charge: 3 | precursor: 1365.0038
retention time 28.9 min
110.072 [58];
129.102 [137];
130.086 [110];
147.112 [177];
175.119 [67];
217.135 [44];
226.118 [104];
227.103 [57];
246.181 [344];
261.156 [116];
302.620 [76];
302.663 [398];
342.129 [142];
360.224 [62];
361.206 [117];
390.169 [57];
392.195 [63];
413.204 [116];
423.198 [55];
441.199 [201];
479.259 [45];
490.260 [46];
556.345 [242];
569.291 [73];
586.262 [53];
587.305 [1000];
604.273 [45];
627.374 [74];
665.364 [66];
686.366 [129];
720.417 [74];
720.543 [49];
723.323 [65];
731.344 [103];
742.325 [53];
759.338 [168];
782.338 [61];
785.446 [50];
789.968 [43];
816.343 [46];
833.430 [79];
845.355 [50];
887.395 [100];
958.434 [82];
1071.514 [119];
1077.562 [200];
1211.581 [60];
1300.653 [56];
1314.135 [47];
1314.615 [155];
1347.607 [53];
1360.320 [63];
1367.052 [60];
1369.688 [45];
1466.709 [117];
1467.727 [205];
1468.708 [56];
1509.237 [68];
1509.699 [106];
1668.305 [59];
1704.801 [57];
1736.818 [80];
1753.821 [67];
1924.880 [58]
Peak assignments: 587.305 y(5) | 246.181 y(2) | 441.199 internal-VPED | 1077.562 y(9) | 147.112 y(1) | 759.338 b(7) | 342.129 internal-PED | 129.102 y(1)-H2O | 686.366 y(6) | 1071.514 b(11) | 1466.709 y(12) | 361.206 y(3) | 130.086 y(1)-NH3 | 731.344 a(7) | 887.395 b(9) | 958.434 b(10) | 833.430 y(7) | 569.291 y(5)-H2O | 1753.821 b(32)++ | 392.195 internal-PFF | 1211.581 b(13)-H2O | 110.072 Imm-H | 227.103 internal-EP | 742.325 b(7)-NH3 | 1314.135 b(25)++ | 604.273 b(6)-H2O | 1369.688 y(11)
Peptide call: ANSYSVHGAALGTNEVEATRQNLGWPYEPFFVPEDVK [0.90]
Formula: C185H270N48O58; Cleavages seen: 13 of 36; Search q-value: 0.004; Protein's organism: Brachypodium distachyon

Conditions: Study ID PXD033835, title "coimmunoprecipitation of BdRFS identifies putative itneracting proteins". Source species: Brachypodium distachyon. Experimental condition: material: leaf; health: healthy; extract: co-immunoprecipitation eluate, in-gel trypsin digest. Digestion: trypsin. Instrument: Q Exactive HF, HCD.